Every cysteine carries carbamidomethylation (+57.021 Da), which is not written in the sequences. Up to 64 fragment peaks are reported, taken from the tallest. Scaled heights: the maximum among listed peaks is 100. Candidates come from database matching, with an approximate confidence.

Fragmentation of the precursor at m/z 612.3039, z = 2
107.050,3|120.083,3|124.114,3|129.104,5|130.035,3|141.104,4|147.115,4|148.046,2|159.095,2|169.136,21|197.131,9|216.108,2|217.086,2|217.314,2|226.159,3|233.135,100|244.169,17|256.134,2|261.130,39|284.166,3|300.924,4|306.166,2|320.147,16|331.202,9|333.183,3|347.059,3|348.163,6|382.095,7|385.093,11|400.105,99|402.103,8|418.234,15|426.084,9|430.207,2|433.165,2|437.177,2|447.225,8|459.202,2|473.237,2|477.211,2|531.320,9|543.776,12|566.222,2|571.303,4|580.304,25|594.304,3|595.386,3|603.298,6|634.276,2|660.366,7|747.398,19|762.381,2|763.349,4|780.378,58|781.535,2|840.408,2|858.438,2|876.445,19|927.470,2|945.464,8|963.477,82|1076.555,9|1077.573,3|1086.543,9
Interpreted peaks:
* 147.115 = y1 +K
* 244.169 = y2 +P
* 331.202 = y3 +S
* 418.234 = y4 +S
* 531.320 = y5 +I
* 660.366 = y6 +E
* 747.398 = y7 +S
* 876.445 = y8 +E
* 963.477 = y9 +S
* 1076.555 = y10 +L
* 261.130 = b2 +M(ox)L
* 348.163 = b3 +S
* 477.211 = b4 +E
* 129.104 = y1-H2O
* 226.159 = y2-H2O
* 858.438 = y8-H2O
* 430.207 = y8-NH3++
* 945.464 = y9-H2O
* 473.237 = y9-H2O++
* 197.131 = b2-CH4SO
* 284.166 = b3-CH4SO
* 233.135 = a2
* 580.304 = precursor-CH4SO++
* 603.298 = precursor-H2O++
* 217.086 = internal-SE
* 433.165 = internal-SESE
Candidate: M(ox)LSESEISSPK (confidence 99%)
Formula: C50H86N12O21S; Calculated monoisotopic mass: 1222.5751 Da; Explained intensity: 55%; Cleavages seen: 10 of 10; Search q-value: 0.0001; Source protein: Arginine deiminase (arcA, A0AAW9JM70); Residues: 90-100; Species: Carnobacterium maltaromaticum; Measured neutral mass: 1222.593 Da

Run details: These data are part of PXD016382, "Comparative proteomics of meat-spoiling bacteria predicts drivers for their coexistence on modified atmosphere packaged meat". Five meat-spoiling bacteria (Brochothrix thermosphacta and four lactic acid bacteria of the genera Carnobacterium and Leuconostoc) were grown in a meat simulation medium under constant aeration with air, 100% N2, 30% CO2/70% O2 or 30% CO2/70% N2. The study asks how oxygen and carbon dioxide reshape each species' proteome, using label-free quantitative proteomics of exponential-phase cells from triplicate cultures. Conditions of this sample: material: bacterial cells; medium: meat simulation medium; time: exponential growth phase. Peptides were generated by digestion with trypsin. Mass spectrometer: Q Exactive HF-X. Fragmentation method: HCD.